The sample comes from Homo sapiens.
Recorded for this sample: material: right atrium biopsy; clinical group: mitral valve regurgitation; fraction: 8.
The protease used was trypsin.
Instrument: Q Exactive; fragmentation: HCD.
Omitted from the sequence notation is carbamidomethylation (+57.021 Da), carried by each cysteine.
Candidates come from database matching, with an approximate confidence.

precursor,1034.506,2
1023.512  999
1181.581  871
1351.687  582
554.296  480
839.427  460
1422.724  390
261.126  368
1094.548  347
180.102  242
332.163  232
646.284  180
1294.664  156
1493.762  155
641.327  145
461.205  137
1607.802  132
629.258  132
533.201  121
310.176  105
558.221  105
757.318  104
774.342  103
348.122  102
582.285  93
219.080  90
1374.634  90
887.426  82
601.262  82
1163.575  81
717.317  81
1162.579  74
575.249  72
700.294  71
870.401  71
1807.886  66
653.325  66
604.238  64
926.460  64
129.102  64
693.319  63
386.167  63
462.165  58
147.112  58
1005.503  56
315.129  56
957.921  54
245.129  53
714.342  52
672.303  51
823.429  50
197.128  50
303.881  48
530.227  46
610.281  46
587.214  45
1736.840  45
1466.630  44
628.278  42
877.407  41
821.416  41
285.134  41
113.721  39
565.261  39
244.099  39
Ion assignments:
1023.512 → y9
1181.581 → y11
1351.687 → y13
554.296 → y4
839.427 → y7
1422.724 → y14
261.126 → b2
1094.548 → y10
332.163 → b3
646.284 → b6
1294.664 → y12
1493.762 → y15
641.327 → y5
461.205 → b4
1607.802 → y16
629.258 → b6-NH3
310.176 → y2
558.221 → b5-NH3
757.318 → b8-NH3
774.342 → b8
348.122 → M(ox)AE internal
582.285 → y11-H2O^2
219.080 → M(ox)A internal
887.426 → b9
1163.575 → y11-H2O
717.317 → b7
575.249 → b5
700.294 → b7-NH3
870.401 → b9-NH3
1807.886 → y18
653.325 → b7-CH4SO
926.460 → y8
129.102 → y1-H2O
693.319 → PTSPFY internal
386.167 → AENA internal
462.165 → M(ox)AEN internal
147.112 → y1
1005.503 → y9-H2O
315.129 → AEN internal
245.129 → PF internal
823.429 → b9-CH4SO
197.128 → b2-CH4SO
1736.840 → y17
628.278 → b6-H2O
821.416 → y7-H2O
Assignment: IM(ox)AENAAGISAPSPTSPFYK
Posterior probability: 99%
Mods: oxidation on M2 | Chemical formula: C92H142N22O30S | Share of listed intensity explained: 86% | Cleavages seen: 16 of 19 | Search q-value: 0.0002 | Protein match: Titin (TTN, Q8WZ42) | Measured neutral mass: 2066.997 Da